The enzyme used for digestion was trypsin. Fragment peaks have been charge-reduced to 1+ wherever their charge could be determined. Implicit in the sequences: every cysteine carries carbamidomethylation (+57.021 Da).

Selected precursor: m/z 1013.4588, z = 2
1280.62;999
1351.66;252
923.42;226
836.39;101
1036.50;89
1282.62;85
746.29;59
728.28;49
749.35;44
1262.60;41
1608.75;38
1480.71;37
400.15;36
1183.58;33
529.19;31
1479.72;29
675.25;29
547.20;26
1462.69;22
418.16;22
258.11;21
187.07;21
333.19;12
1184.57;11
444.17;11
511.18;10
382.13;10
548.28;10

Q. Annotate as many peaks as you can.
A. internal GE 187.07, internal EQ 258.11, y(3) 333.19, b(5)-H2O 400.15, b(5) 418.16, internal GEEQ 444.17, b(6)-H2O 529.19, b(6) 547.20, y(5) 548.28, b(7) 675.25, b(8)-H2O 728.28, b(8) 746.29, y(8) 749.35, y(9) 836.39, y(10) 923.42, y(11) 1036.50, y(12) 1183.58, y(13)-H2O 1262.60, y(13) 1280.62, y(14) 1351.66, y(15)-NH3 1462.69, y(15) 1479.72, y(16) 1608.75

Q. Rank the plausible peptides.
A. SGSGEEQAPFLSSGGSSQASR
Estimated confidence: very high, 99%
Runners-up: -

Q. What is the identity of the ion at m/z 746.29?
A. The annotation at m/z 746.29 is b(8), which stands for the first 8 residues (SGSGEEQA), charge 1+.

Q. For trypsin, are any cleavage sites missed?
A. It has none.